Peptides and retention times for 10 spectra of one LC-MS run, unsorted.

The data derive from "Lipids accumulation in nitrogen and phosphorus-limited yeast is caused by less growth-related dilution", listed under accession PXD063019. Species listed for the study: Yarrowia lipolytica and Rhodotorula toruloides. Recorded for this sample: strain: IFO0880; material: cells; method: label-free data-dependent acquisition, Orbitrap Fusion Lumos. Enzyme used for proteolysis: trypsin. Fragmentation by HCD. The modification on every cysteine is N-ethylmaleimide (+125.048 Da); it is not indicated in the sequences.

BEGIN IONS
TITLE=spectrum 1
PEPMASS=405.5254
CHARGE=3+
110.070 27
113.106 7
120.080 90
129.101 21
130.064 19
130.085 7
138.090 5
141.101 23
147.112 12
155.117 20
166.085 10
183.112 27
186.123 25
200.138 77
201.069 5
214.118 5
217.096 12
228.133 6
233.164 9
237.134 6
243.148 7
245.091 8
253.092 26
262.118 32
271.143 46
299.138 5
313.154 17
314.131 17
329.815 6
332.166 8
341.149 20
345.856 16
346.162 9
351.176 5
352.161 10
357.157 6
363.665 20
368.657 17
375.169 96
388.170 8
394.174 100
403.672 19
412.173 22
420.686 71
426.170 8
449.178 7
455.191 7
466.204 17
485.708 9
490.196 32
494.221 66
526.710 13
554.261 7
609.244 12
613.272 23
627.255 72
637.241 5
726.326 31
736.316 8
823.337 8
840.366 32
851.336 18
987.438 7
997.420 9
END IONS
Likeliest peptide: NLFNVHDCK (very strong, 99%)
Annotation: 110.07 [immonium H] | 120.08 [immonium F] | 129.10 [y1-H2O] | 130.09 [y1-NH3] | 147.11 [y1] | 186.12 [int. NV-CO] | 200.14 [a2] | 214.12 [int. NV] | 228.13 [b2] | 237.13 [int. VH] | 253.09 [int. HD] | 262.12 [int. FN] | 314.13 [y4^2] | 329.82 [y7^3] | 351.18 [int. NVH] | 352.16 [int. VHD] | 357.16 [y2-H2O] | 363.67 [y5^2] | 375.17 [y2] | 412.17 [y6-NH3^2] | 420.69 [y6^2] | 466.20 [int. NVHD] | 485.71 [y7-NH3^2] | 490.20 [y3] | 494.22 [y7^2] | 609.24 [y4-H2O] | 627.26 [y4] | 726.33 [y5] | 823.34 [y6-NH3] | 840.37 [y6] | 987.44 [y7]
RT (min): 48.2

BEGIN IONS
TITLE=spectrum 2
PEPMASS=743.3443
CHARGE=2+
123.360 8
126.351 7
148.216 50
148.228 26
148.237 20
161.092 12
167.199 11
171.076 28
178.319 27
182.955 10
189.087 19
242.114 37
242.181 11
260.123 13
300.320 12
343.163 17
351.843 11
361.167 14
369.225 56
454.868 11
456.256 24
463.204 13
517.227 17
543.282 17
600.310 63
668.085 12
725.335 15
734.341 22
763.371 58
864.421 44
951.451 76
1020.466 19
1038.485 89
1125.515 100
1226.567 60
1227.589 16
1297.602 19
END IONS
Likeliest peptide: TSATSSSTYGSSPPR (very strong, 99%)
Annotation: 161.09 [a2] | 171.08 [b2-H2O] | 189.09 [b2] | 242.11 [b3-H2O] | 260.12 [b3] | 343.16 [b4-H2O] | 361.17 [b4] | 369.23 [y3] | 456.26 [y4] | 517.23 [b6-H2O] | 543.28 [y5] | 600.31 [y6] | 734.34 [precursor-H2O^2] | 763.37 [y7] | 864.42 [y8] | 951.45 [y9] | 1020.47 [y10-H2O] | 1038.49 [y10] | 1125.52 [y11] | 1226.57 [y12] | 1297.60 [y13]
RT (min): 19.9

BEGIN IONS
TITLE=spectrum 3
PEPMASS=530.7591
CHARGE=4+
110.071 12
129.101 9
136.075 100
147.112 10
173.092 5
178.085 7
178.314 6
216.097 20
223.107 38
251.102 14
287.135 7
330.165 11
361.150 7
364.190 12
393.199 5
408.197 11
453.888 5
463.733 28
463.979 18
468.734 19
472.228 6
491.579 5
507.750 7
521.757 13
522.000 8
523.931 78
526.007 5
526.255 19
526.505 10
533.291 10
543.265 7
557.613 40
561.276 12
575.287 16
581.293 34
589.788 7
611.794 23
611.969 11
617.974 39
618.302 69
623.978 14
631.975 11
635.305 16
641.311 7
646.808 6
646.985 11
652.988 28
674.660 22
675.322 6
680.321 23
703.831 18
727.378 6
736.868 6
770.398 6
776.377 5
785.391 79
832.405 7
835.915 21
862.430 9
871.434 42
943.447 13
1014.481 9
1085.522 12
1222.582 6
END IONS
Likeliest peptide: YSQATPLHHAASEGHAESVK (very strong, 99%)
Annotation: 110.07 [immonium H] | 129.10 [y1-H2O] | 136.08 [immonium Y] | 147.11 [y1] | 173.09 [int. AT] | 216.10 [int. SQ] | 223.11 [a2] | 251.10 [b2] | 287.14 [int. SQA] | 361.15 [b3-H2O] | 364.19 [y7^2] | 393.20 [b11^3] | 408.20 [y12^3] | 453.89 [y13^3] | 472.23 [y9^2] | 491.58 [y14^3] | 507.75 [y10^2] | 523.93 [y15^3] | 526.26 [precursor-H2O^4] | 526.51 [precursor-NH3^4] | 533.29 [y5] | 543.27 [y11^2] | 557.61 [y16^3] | 581.29 [y17^3] | 611.79 [y12^2] | 623.98 [y18^3] | 652.99 [y19^3] | 680.32 [y13^2] | 727.38 [y7] | 736.87 [y14^2] | 785.39 [y15^2] | 835.92 [y16^2] | 862.43 [y17-H2O^2] | 871.43 [y17^2] | 943.45 [y9] | 1014.48 [y10] | 1085.52 [y11] | 1222.58 [y12]
RT (min): 19.6

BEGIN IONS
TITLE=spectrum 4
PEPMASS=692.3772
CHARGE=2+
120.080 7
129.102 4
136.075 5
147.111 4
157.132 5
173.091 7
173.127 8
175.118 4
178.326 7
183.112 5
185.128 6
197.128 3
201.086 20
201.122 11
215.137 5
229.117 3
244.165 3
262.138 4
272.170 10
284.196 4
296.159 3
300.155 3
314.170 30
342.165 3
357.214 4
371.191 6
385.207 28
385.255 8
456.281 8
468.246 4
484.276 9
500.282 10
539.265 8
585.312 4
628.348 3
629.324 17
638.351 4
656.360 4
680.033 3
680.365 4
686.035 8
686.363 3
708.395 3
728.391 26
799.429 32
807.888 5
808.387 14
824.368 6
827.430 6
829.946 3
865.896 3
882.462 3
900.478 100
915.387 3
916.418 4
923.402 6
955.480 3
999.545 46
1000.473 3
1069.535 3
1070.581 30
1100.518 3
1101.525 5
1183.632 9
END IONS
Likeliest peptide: AELAVTAVEDLPR (very strong, 99%)
Annotation: 157.13 [int. LA-CO] | 173.09 [a2] | 173.13 [int. VT-CO] | 175.12 [y1] | 183.11 [int. VT-H2O] | 185.13 [int. LA] | 201.09 [b2] | 201.12 [int. VT] | 229.12 [int. VE] | 272.17 [y2] | 284.20 [int. LAV] | 296.16 [b3-H2O] | 300.16 [int. AVE] | 314.17 [b3] | 357.21 [a4] | 385.21 [b4] | 385.26 [y3] | 456.28 [a5] | 484.28 [b5] | 500.28 [y4] | 629.32 [y5] | 638.35 [b7-H2O] | 656.36 [b7] | 728.39 [y6] | 799.43 [y7] | 882.46 [y8-H2O] | 900.48 [y8] | 999.55 [y9] | 1070.58 [y10]
RT (min): 66.8

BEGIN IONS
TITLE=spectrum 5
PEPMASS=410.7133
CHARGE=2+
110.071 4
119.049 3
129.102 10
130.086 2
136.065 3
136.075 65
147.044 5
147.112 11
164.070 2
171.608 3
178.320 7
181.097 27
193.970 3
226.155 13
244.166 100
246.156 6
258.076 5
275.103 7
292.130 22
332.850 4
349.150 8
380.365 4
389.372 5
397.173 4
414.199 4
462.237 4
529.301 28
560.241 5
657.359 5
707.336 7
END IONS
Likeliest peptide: YQGIDPK (very strong, 99%)
Annotation: 129.10 [y1-H2O] | 130.09 [y1-NH3] | 136.08 [immonium Y] | 147.11 [y1] | 226.16 [y2-H2O] | 244.17 [y2] | 275.10 [b2-NH3] | 292.13 [b2] | 349.15 [b3] | 414.20 [int. QGID] | 462.24 [b4] | 529.30 [y5] | 560.24 [b5-NH3] | 657.36 [y6]
RT (min): 23.1

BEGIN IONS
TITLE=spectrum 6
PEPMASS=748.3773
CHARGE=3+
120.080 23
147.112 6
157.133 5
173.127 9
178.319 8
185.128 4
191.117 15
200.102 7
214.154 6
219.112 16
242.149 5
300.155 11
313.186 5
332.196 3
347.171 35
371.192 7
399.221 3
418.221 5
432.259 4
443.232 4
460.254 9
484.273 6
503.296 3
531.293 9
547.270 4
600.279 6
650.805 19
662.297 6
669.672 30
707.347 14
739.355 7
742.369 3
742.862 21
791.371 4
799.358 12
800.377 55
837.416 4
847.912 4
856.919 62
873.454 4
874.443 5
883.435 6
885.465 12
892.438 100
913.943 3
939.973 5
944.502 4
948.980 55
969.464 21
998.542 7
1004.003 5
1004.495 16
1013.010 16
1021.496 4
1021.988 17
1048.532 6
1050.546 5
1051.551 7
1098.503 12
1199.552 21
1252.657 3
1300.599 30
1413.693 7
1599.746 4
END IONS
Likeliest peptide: FAQLALDALTTEGLHDEAAEK (very strong, 99%)
Annotation: 120.08 [immonium F] | 147.11 [y1] | 157.13 [int. LA-CO] | 185.13 [int. LA] | 191.12 [a2] | 200.10 [int. AQ] | 214.15 [int. QL-CO] | 219.11 [b2] | 242.15 [int. QL] | 300.16 [int. ALD] | 313.19 [int. AQL] | 347.17 [b3] | 371.19 [int. ALDA] | 432.26 [a4] | 443.23 [b4-NH3] | 460.25 [b4] | 503.30 [a5] | 531.29 [b5] | 547.27 [y5] | 600.28 [y11^2] | 650.81 [y12^2] | 662.30 [y6] | 707.35 [y13^2] | 742.37 [precursor-H2O^3] | 742.86 [y14^2] | 791.37 [y15-H2O^2] | 799.36 [y7] | 800.38 [y15^2] | 847.91 [y16-H2O^2] | 856.92 [y16^2] | 883.44 [y17-H2O^2] | 892.44 [y17^2] | 939.97 [b18-H2O^2] | 948.98 [b18^2] | 969.46 [y9] | 1004.00 [y19-H2O^2] | 1004.50 [y19-NH3^2] | 1013.01 [y19^2] | 1048.53 [y20^2] | 1098.50 [y10] | 1199.55 [y11] | 1300.60 [y12] | 1413.69 [y13] | 1599.75 [y15]
RT (min): 74.9

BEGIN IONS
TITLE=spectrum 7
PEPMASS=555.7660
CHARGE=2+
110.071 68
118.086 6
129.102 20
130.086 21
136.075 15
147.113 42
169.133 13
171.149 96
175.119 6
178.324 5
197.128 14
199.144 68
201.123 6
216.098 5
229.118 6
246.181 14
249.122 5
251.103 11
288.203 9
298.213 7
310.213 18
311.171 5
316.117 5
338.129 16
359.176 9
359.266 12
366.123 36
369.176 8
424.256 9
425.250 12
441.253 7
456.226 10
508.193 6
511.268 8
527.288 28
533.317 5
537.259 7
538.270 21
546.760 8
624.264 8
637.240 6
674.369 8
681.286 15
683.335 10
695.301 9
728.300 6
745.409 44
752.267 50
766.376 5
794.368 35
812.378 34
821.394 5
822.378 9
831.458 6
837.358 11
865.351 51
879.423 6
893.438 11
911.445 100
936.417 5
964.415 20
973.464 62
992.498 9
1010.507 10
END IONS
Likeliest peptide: HCAAEDLVK (very strong, 99%)
Annotation: 110.07 [immonium H] | 129.10 [y1-H2O] | 130.09 [y1-NH3] | 147.11 [y1] | 246.18 [y2] | 338.13 [a2] | 359.27 [y3] | 366.12 [b2] | 508.19 [b4] | 546.76 [precursor-H2O^2] | 637.24 [b5] | 674.37 [y6] | 745.41 [y7] | 752.27 [b6] | 837.36 [a7] | 865.35 [b7] | 964.42 [b8] | 973.46 [y8]
RT (min): 44.1

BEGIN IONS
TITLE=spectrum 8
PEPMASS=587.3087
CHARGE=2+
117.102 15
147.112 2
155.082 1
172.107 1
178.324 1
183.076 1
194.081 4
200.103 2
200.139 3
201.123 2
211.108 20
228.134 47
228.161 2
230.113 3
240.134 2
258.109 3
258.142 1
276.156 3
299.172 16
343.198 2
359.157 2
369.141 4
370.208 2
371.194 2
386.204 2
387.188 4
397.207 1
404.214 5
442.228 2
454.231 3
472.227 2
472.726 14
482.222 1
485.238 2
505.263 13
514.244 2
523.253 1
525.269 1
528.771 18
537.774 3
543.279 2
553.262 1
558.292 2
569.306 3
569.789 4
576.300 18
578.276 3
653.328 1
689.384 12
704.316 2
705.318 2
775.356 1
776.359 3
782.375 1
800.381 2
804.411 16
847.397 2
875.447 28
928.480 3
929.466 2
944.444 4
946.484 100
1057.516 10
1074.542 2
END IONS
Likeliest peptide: VQAADIATQEK (very strong, 99%)
Annotation: 147.11 [y1] | 172.11 [int. QA-CO] | 200.10 [int. QA] | 200.14 [a2] | 211.11 [b2-NH3] | 228.13 [b2] | 230.11 [int. TQ] | 258.11 [int. QE] | 258.14 [y2-H2O] | 276.16 [y2] | 299.17 [b3] | 359.16 [int. TQE] | 370.21 [b4] | 371.19 [int. AADI] | 386.20 [y3-H2O] | 387.19 [y3-NH3] | 404.21 [y3] | 485.24 [b5] | 505.26 [y4] | 528.77 [y10-H2O^2] | 537.77 [y10^2] | 558.29 [y5-H2O] | 576.30 [y5] | 689.38 [y6] | 804.41 [y7] | 875.45 [y8] | 928.48 [y9-H2O] | 929.47 [y9-NH3] | 946.48 [y9] | 1057.52 [y10-NH3] | 1074.54 [y10]
RT (min): 27.5

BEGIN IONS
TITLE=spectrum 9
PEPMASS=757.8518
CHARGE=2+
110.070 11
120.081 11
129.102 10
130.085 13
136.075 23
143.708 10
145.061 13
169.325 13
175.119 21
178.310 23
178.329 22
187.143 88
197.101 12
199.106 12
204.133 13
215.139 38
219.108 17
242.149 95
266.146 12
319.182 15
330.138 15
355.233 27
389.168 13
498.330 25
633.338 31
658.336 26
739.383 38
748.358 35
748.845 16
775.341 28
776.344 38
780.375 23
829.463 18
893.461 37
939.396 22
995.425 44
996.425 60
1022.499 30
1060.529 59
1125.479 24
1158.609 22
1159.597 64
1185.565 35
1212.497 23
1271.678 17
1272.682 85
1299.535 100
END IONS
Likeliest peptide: SGGQYEIM[Oxidation]GLMQGK (strong, 95%)
Annotation: 129.10 [y1-H2O] | 130.09 [y1-NH3] | 136.08 [immonium Y] | 145.06 [b2] | 204.13 [y2] | 330.14 [b4] | 633.34 [y6] | 748.85 [precursor-H2O^2] | 780.38 [y7] | 829.46 [y8-CH4SO] | 893.46 [y8] | 939.40 [b9] | 1022.50 [y9] | 1185.57 [y10]
RT (min): 54.3

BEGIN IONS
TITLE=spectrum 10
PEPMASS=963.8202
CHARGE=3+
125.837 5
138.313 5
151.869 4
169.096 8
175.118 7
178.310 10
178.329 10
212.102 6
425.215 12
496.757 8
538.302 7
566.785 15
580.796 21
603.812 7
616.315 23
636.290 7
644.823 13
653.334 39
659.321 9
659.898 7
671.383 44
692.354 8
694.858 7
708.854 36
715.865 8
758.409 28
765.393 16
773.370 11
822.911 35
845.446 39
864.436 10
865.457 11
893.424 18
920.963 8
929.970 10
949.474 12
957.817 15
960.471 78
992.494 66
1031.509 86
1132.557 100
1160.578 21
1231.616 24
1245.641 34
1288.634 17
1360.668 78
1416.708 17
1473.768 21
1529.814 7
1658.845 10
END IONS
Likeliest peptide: VPNPFHTAQPAAGQIDLTADSSPNATIR (very strong, 99%)
Annotation: 169.10 [int. PA] | 175.12 [y1] | 212.10 [int. PN] | 425.22 [int. PAAGQ] | 496.76 [b9^2] | 566.79 [y11^2] | 580.80 [b11^2] | 616.32 [b12^2] | 644.82 [b13^2] | 671.38 [y6] | 692.35 [b6] | 708.85 [b14^2] | 758.41 [y7] | 765.39 [b15^2] | 822.91 [b16^2] | 845.45 [y8] | 864.44 [b8] | 920.96 [b18-H2O^2] | 929.97 [b18^2] | 949.47 [y19^2] | 957.82 [precursor-H2O^3] | 960.47 [y9] | 992.49 [b9] | 1031.51 [y10] | 1132.56 [y11] | 1160.58 [b11] | 1231.62 [b12] | 1245.64 [y12] | 1288.63 [b13] | 1360.67 [y13] | 1416.71 [b14] | 1473.77 [y14] | 1658.85 [y16]
RT (min): 64.6